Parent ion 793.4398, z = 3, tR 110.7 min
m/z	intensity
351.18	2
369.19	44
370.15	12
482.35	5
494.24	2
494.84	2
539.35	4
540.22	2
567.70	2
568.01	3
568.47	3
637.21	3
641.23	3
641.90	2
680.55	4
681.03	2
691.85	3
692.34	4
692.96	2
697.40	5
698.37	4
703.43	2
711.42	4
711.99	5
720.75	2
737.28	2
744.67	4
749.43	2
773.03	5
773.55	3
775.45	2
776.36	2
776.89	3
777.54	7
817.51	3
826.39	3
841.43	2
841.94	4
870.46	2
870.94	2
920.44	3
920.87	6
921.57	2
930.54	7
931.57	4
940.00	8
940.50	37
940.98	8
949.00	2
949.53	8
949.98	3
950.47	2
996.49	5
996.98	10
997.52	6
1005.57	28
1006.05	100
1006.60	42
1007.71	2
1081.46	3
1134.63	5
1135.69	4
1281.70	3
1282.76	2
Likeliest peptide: [TMTpro]-NVDALIGFFTGIEGTGLPPR (very strong, 99%)
Chemical formula: C103[13C]7H173N25[15N]2O31
Intensity explained: 44%
Cleavages seen: 10 of 19
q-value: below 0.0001
Measured neutral mass: 2377.298 Da
Residues whose order the peaks leave open: N1-L5, G7-F8, G11-I12, G14-T15, P18-R20
Annotated peaks: 369.19 y(3), 940.50 b(16)-H2O²⁺, 1005.57 b(17)²⁺, 370.15 y(3) M+1, 996.98 b(17)-H2O²⁺ or b(17)-NH3²⁺, 940.98 b(16)-NH3²⁺, 930.54 b(6), 996.49 y(10), 697.40 y(7), 1134.63 b(8), 482.35 y(4), 931.57 b(6) M+1, 711.42 b(11)-H2O²⁺, 1135.69 b(8) M+1, 539.35 y(5), 691.85 b(10)²⁺, 826.39 y(8), 776.89 b(12)²⁺, 817.51 b(5), 1281.70 b(9), 949.00 b(16)²⁺, 1282.76 b(9) M+1, 841.43 b(13)²⁺, 540.22 y(5) M+1

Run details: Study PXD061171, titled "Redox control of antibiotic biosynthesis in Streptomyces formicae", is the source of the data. Origin (species): Streptomyces formicae. Recorded for this sample: material: whole-cell biomass; medium: SFM agar; time: 5 days growth. The sample was digested using trypsin. Spectra from Orbitrap Eclipse, fragmentation method CID. Expect fragment mass errors of up to 0.5 m/z.